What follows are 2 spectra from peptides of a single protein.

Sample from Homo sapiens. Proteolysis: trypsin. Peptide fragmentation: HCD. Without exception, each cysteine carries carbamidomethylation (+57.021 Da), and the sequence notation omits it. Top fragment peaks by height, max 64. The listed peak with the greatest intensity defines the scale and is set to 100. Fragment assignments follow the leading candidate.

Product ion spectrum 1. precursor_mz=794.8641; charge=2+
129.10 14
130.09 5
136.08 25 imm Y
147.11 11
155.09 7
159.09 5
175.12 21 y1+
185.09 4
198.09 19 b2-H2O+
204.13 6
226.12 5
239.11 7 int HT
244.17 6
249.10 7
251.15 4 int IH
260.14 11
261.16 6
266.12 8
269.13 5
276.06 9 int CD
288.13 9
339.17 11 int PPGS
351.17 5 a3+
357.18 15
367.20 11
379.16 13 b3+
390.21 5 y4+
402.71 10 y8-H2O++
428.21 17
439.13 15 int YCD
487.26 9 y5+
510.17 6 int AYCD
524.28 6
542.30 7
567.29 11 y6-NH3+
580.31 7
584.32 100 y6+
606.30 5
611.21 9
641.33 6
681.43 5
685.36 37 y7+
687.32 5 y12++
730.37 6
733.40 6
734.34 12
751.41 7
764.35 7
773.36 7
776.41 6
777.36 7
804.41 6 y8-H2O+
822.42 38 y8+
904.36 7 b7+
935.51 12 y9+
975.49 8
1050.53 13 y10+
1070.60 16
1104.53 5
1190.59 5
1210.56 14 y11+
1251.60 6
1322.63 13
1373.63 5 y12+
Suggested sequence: [Carbamyl]-TAYCDIHTPPGSAR - almost certain, 99%

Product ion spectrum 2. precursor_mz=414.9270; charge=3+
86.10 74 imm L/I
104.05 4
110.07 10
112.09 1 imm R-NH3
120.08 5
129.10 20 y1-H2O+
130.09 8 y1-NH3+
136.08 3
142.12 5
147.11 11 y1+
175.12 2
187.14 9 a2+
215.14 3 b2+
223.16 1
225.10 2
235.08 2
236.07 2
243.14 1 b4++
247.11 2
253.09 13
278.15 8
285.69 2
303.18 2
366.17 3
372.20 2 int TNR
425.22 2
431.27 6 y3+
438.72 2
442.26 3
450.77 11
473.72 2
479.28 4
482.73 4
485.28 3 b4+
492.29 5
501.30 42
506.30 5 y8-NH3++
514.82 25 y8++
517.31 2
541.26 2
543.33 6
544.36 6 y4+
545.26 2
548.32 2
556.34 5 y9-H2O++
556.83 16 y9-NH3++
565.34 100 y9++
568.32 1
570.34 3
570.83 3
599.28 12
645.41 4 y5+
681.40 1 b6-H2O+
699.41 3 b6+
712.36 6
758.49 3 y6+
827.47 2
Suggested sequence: ITNRLTIQRK - almost certain, 99%

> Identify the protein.
Peregrin (BRPF1, P55201).

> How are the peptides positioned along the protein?
TAYCDIHTPPGSAR (441-454), ITNRLTIQRK (524-533).

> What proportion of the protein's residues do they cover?
24 out of 1214 residues (2%).